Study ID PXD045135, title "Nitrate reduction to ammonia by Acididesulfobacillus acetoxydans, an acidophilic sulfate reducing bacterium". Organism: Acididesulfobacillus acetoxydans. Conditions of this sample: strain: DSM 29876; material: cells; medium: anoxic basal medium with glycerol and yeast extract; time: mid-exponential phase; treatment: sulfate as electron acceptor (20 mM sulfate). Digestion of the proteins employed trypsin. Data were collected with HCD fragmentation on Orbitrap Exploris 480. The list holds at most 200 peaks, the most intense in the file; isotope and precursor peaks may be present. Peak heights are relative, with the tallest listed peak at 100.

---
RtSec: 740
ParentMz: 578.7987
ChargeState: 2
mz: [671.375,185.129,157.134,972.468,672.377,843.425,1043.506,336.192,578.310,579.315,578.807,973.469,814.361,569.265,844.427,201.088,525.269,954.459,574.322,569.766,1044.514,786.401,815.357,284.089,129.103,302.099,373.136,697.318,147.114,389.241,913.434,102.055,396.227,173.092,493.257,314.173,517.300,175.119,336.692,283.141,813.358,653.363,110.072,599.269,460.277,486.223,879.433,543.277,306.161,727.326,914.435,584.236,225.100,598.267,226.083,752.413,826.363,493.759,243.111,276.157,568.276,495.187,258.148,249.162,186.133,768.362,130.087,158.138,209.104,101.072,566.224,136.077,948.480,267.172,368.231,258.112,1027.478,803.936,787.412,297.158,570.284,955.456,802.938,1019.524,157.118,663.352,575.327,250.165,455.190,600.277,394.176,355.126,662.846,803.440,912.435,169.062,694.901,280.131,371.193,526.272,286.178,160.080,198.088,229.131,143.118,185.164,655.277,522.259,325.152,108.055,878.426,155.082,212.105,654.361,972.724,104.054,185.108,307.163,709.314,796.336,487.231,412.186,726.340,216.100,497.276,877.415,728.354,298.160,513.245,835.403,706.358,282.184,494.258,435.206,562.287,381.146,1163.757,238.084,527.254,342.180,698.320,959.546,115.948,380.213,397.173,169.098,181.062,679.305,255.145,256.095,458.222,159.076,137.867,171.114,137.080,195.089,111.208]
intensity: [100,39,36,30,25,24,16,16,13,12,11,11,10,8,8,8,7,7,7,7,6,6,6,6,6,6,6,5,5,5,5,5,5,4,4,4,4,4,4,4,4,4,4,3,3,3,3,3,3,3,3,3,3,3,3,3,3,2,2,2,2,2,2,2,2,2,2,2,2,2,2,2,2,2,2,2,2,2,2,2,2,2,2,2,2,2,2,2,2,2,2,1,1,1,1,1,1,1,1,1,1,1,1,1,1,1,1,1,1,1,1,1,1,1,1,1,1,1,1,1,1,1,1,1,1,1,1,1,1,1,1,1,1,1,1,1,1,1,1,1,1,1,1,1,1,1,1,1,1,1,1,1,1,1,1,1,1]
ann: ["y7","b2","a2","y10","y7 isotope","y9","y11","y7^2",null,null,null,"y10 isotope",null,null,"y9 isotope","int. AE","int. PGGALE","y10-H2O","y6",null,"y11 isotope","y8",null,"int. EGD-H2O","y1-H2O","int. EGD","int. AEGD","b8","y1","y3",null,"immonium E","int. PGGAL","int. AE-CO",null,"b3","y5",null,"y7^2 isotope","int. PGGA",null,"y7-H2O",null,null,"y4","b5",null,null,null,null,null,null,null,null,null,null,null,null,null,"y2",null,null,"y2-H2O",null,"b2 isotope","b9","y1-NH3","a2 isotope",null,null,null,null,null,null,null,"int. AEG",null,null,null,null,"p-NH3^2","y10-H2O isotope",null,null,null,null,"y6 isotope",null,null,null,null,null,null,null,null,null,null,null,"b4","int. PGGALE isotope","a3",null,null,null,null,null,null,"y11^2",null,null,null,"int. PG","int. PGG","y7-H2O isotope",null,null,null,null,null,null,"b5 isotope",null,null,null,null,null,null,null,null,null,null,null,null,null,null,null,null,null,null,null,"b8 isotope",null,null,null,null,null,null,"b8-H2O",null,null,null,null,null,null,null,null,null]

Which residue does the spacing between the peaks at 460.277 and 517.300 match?
The match is glycine (G): gap 57.023, residue mass 57.021.

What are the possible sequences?
LAEGDPGGALEK [99%]
Probable co-eluting peptide: QNVSQYEMR [z=2] - y1 = 175.119, b2 = 243.111, y2 = 306.161, b3 = 342.180, y3 = 435.206, y4 = 598.267, y6 = 813.358